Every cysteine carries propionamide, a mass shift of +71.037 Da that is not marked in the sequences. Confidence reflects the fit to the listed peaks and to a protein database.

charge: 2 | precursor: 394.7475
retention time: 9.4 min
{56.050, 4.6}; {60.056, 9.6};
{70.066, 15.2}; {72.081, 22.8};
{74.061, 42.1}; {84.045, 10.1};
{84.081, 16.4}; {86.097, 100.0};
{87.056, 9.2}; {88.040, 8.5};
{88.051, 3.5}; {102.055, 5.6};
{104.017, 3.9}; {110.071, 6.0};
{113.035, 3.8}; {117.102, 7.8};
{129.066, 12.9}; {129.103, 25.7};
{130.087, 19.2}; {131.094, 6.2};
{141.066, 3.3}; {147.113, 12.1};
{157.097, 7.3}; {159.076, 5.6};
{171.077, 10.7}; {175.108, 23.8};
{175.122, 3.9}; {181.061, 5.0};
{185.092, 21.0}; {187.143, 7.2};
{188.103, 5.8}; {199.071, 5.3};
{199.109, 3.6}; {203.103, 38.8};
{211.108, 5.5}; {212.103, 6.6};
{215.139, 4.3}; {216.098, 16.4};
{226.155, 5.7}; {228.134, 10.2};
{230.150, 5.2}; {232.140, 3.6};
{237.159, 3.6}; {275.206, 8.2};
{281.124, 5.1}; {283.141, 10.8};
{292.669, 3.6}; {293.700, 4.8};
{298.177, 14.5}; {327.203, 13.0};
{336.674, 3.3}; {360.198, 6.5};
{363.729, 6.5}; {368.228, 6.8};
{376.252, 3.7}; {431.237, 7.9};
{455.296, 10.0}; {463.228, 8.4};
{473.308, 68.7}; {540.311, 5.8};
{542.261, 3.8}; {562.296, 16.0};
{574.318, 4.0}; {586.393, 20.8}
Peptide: TTIPTKK
Probability: 0.98
Could also be: none found
Mods: none | Theoretical neutral mass: 787.4804 Da | Intensity explained: 62% | Bond coverage: 5 of 6 | Precursor neutral mass: 787.480 Da | Specificity: one end was not made by the enzyme | Stretches of unproven order: none
Explained peaks: y1 (147.11), y2 (275.21), y3 (376.25), y4 (473.31), y4^2+ (237.16), y5 (586.39), y5^2+ (293.70), b2 (203.10), y1-H2O (129.10), y1-NH3 (130.09), y4-H2O (455.30), b2-H2O (185.09), b3-H2O (298.18), a1 (74.06), a2 (175.11), internal TI-CO (187.14), internal PT (199.11), internal TI (215.14), internal TK (230.15), internal PTK (327.20), imm(P) (70.07), imm(K-NH3) (84.08), imm(L/I) (86.10)

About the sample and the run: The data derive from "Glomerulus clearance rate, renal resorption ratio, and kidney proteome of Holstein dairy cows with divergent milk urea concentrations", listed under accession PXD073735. Derived from Bos taurus. Experimental condition: strain: German Holstein; material: kidney cortex and medulla; medium: total mixed ration, 15% crude protein. The protease here was trypsin. Acquired on Q Exactive HF.